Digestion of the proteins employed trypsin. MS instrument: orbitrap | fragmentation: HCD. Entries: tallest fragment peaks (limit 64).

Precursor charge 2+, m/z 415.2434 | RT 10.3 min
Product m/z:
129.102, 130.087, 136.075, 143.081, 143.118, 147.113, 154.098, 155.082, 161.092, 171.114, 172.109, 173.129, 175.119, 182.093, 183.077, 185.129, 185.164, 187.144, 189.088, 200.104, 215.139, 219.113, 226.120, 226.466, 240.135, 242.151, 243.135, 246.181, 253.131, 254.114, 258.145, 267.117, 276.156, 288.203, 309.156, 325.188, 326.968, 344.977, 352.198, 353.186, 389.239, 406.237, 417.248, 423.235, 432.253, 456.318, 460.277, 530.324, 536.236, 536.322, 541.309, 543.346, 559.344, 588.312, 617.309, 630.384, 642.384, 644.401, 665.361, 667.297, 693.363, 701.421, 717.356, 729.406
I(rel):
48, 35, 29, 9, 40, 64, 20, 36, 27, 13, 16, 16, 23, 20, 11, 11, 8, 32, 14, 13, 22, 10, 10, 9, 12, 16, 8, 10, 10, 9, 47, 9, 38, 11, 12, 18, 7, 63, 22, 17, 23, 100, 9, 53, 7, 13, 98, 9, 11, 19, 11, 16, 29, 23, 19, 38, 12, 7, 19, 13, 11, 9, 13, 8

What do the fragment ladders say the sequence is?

In neutral form, the 2+ precursor at m/z 415.2434 has a mass of 828.472 Da.

Here is the y series, read from the C-terminus and starting from water plus a proton (19.018):
y1 147.113: +128.095 = K
y2 276.156: +129.043 = E
y3 389.239: +113.083 = L/I
y4 460.277: +71.038 = A
y5 559.344: +99.067 = V
y6 630.384: +71.040 = A
y7 701.421: +71.037 = A
From: last y ion; to: whole peptide (MH+); difference: 128.06 = Q

The matching peptide is QAAVAIEK; 828.471 Da is its calculated mass. The mass differences alone cannot distinguish L from I.

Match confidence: almost certain
Matched peaks:
m/z 406.237: p-H2O++
m/z 460.277: y4
m/z 147.113: y1
m/z 423.235: b5-H2O
m/z 129.102: y1-H2O
m/z 258.145: y2-H2O
m/z 143.118: int AV-CO
m/z 630.384: y6
m/z 276.156: y2
m/z 130.087: y1-NH3
m/z 559.344: y5
m/z 389.239: y3
m/z 352.198: b4-H2O
m/z 215.139: int IE-CO
m/z 182.093: b2-H2O
m/z 665.361: b7-H2O
m/z 536.322: b6-H2O
m/z 353.186: b4-NH3
m/z 242.151: int AAV
m/z 172.109: a2
m/z 200.104: b2
m/z 171.114: int AV
m/z 183.077: b2-NH3
m/z 185.129: int AI
m/z 253.131: b3-H2O
m/z 143.081: int AA
m/z 254.114: b3-NH3
m/z 701.421: y7
m/z 243.135: int IE